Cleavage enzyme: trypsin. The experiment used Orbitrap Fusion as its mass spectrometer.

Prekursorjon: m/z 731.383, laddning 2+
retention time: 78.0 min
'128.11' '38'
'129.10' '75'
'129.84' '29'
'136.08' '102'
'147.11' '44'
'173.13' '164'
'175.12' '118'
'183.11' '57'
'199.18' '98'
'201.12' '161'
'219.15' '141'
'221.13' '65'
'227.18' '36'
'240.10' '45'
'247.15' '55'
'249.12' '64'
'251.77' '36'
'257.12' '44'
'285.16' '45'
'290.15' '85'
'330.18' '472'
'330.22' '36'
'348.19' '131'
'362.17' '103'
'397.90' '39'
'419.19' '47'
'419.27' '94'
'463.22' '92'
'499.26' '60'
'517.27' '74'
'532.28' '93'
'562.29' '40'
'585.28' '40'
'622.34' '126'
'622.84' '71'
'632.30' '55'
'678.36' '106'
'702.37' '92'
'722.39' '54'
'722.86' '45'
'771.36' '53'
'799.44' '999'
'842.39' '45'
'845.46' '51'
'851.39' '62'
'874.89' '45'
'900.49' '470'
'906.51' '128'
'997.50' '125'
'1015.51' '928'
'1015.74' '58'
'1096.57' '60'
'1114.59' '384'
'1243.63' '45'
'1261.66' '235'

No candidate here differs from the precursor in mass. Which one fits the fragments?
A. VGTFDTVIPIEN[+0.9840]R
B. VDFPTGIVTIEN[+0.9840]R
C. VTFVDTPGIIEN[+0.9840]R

C fits best.

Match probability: 0.99
Peak annotations: 799.44 = y7+, 1015.51 = y9+, 330.18 = b3-H2O+, 900.49 = y8+, 1114.59 = y10+, 1261.66 = y11+, 173.13 = a2+, 201.12 = b2+, 219.15 = internal-FV-CO, 348.19 = b3+, 997.50 = y9-H2O+, 175.12 = y1+, 362.17 = internal-FVD, 199.18 = internal-II-CO, 532.28 = y4+, 463.22 = internal-TFVD, 290.15 = y2+, 221.13 = internal-TF-CO, 249.12 = internal-TF, 1096.57 = y10-H2O+, 183.11 = b2-H2O+, 247.15 = internal-FV, 419.19 = y3+, 562.29 = b5+, 227.18 = internal-II